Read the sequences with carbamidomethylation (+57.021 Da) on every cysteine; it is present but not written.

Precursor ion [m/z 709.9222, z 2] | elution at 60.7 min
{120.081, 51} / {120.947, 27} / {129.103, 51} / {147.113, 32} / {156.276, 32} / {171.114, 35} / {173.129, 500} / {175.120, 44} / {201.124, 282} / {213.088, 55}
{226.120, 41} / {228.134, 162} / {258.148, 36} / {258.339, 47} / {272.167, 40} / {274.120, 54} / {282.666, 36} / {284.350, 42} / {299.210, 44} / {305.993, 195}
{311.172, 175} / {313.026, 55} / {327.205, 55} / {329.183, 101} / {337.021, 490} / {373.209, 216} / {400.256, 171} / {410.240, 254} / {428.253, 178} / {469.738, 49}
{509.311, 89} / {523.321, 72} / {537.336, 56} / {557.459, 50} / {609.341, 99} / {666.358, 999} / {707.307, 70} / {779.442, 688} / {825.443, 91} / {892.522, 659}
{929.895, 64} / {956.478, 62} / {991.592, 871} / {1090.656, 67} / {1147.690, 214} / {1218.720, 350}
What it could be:
1) TVAGVVLLGSLFSR	near certain
Modifications: none | Intensity explained: 76% | Cleavages seen: 9 of 13 | Protein match: Bcl-2-like protein 1 (BCL2L1, Q07817) | Position in protein: 219-232
Peak annotations: 120.081 (imm F) | 171.114 (internal-VA) | 173.129 (a2) | 175.120 (y1) | 201.124 (b2) | 228.134 (internal-VAG) | 258.148 (internal-LGS) | 311.172 (b4-H2O) | 327.205 (internal-VAGV) | 329.183 (b4) | 400.256 (a5) | 410.240 (b5-H2O) | 428.253 (b5) | 509.311 (b6-H2O) | 609.341 (y5) | 666.358 (y6) | 779.442 (y7) | 892.522 (y8) | 991.592 (y9) | 1090.656 (y10) | 1147.690 (y11) | 1218.720 (y12)

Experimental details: The sample under study is from Homo sapiens. How were the ions fragmented? By HCD.